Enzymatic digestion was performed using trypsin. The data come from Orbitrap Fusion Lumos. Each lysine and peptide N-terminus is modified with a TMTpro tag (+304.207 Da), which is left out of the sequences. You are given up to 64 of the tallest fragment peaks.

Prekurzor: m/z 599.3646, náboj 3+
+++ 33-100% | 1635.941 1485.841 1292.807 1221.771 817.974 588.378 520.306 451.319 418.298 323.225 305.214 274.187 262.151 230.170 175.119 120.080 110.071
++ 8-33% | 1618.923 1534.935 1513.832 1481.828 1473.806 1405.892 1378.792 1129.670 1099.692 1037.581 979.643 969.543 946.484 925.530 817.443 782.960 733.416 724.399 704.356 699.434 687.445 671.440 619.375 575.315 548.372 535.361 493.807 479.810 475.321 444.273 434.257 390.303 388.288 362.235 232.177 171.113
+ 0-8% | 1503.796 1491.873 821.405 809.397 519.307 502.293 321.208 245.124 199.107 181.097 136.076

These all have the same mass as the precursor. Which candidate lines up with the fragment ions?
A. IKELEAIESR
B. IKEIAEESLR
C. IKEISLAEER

IKELEAIESR, listed as A. The counts of b and y ions that match are 13 for A, 8 for B and 7 for C.

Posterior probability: 99%
Fragment annotation: {"y1": 175.119, "y2-NH3": 245.124, "y2": 262.151, "whole tag": 305.214, "a1": 390.303, "b1": 418.298, "y5": 575.315, "y6": 704.356, "y7": 817.443, "y8": 946.484, "b3": 979.643, "b5": 1221.771, "b6": 1292.807, "y9": 1378.792, "b7": 1405.892, "b8": 1534.935}